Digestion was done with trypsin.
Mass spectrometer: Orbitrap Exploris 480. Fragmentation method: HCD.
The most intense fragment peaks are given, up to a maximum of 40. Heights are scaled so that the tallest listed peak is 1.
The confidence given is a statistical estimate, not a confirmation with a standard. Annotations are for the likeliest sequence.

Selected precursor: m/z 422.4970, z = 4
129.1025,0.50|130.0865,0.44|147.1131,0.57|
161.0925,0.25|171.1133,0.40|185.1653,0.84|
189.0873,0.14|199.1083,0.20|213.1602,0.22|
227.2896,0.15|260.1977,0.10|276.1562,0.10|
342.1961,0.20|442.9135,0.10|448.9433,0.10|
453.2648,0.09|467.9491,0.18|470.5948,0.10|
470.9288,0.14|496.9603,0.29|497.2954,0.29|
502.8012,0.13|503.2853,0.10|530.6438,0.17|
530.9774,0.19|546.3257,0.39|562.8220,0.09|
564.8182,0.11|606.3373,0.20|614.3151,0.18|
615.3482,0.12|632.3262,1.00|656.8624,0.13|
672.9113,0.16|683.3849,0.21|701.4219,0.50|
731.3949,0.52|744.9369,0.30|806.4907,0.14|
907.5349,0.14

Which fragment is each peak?
y1 +K at 147.1131, y2 +L at 260.1977, y5 +GQT at 546.3257, y6 +H at 683.3849, y6++ at 342.1961, y12++ at 672.9113, y12+++ at 448.9433, y13++ +G at 701.4219, y13+++ at 467.9491, y14++ +S at 744.9369, y14+++ at 496.9603, y15+++ +T at 530.6438, b2 +PT at 199.1083, b9++ at 453.2648, b10++ +V at 502.8012, b13+++ +HGQ at 442.9135, y1-H2O at 129.1025, y1-NH3 at 130.0865, a2 at 171.1133, int(TS-CO) at 161.0925, int(TS) at 189.0873, y14+++ M+1 at 497.2954, y15+++ M+1 at 530.9774

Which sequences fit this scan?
{"PTSGPLRPVVHGQTLK": "firm"}